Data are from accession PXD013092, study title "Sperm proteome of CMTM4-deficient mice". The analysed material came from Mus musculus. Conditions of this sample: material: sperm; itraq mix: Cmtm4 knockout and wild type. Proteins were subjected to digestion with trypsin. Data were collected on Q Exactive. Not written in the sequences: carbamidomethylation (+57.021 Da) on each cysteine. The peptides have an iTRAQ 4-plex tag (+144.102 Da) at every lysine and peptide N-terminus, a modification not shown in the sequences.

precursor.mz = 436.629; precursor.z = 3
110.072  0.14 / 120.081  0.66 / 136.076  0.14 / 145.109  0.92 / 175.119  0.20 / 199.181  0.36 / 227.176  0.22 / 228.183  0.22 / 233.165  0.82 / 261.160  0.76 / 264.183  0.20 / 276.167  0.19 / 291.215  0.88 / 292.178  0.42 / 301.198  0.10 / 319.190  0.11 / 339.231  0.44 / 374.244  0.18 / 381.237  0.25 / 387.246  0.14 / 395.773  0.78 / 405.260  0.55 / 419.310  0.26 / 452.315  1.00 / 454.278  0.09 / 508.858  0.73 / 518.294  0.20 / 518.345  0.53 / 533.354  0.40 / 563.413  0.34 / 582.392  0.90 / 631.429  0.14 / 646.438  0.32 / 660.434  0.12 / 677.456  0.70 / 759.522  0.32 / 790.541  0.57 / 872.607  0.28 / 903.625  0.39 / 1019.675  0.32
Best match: FLLINKK - 99%
PTMs: only the fixed ones | Elemental formula: C55[13C]9H110N13[15N]3O12 | Calculated mass: 1306.8702 Da | Matched intensity: 62% | Cleavages seen: 6 of 6 | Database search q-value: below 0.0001 | Taxon: Mus musculus | Precursor neutral mass: 1306.865 Da | Order not shown by the fragments: none
Assigned peaks:
- y1, 291.215
- y2, 563.413
- y3, 677.456
- y3^2, 339.231
- y4, 790.541
- y4^2, 395.773
- y5, 903.625
- y5^2, 452.315
- y6^2, 508.858
- b1, 292.178
- b2, 405.260
- b3, 518.345
- b4, 631.429
- y3-NH3, 660.434
- a1, 264.183
- internal-LL-CO, 199.181
- internal-LL, 227.176
- internal-NK, 387.246
- imm(F), 120.081
- cleaved tag, 145.109